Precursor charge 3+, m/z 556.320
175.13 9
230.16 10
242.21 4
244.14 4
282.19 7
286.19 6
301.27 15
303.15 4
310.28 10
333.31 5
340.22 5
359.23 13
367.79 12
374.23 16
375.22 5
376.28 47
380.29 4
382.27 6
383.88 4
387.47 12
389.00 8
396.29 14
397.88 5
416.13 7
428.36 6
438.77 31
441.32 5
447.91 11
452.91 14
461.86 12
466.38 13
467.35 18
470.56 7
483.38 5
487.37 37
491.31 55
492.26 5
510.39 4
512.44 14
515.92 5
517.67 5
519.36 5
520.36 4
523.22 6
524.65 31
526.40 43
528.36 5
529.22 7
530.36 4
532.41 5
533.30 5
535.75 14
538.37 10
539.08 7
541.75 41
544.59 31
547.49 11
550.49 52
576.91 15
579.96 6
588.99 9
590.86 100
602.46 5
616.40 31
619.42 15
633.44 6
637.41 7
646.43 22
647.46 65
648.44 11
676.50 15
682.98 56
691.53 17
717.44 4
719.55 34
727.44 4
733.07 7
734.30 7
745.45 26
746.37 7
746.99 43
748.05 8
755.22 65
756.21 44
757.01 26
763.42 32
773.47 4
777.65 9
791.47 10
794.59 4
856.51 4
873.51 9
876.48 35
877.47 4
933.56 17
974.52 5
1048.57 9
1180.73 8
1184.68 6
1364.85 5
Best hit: [TMT6plex]-PRPLTQEEIAQR
Assignment confidence: 99%
Could also be: none found
PTMs: a TMT 6/10/11-plex tag on the N-terminus | Chemical formula: C69[13C]4H124N21[15N]O22 | Monoisotopic mass: 1665.9365 Da | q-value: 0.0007 | Protein's organism: Homo sapiens | Measured neutral mass: 1665.938 Da | Residues the ladder does not order: none
Ions assigned: 175.13 (y1); 303.15 (y2); 374.23 (y3); 487.37 (y4); 616.40 (y5); 745.45 (y6); 873.51 (y7); 974.52 (y8); 544.59 (y9++); 1184.68 (y10); 447.91 (y11+++); 483.38 (b2); 242.21 (b2++); 794.59 (b5); 397.88 (b5++); 461.86 (b6++); 526.40 (b7++); 1180.73 (b8); 590.86 (b8++); 647.46 (b9++); 1364.85 (b10); 682.98 (b10++); 746.99 (b11++); 286.19 (y2-NH3); 727.44 (y6-H2O); 466.38 (b2-NH3); 676.50 (b4-NH3); 777.65 (b5-NH3); 452.91 (b6-H2O++); 550.49 (p-H2O+++); 375.22 (y3 iso1); 746.37 (y6 iso1)

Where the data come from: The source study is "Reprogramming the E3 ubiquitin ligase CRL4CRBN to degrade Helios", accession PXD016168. The biological source of the sample is Homo sapiens. Conditions of this sample: run type: fraction series; strain: Jurkat; material: cells; health: T-cell acute lymphoblastic leukemia cell line; time: 4 hours; tmt channels: vehicle (DMSO) x3, ALV1 1 µM, ALV2 1 µM; fraction: 14. The protease here was trypsin. MS/MS on Orbitrap Fusion Lumos, fragmentation by CID. Expect fragment mass errors of up to 0.5 m/z.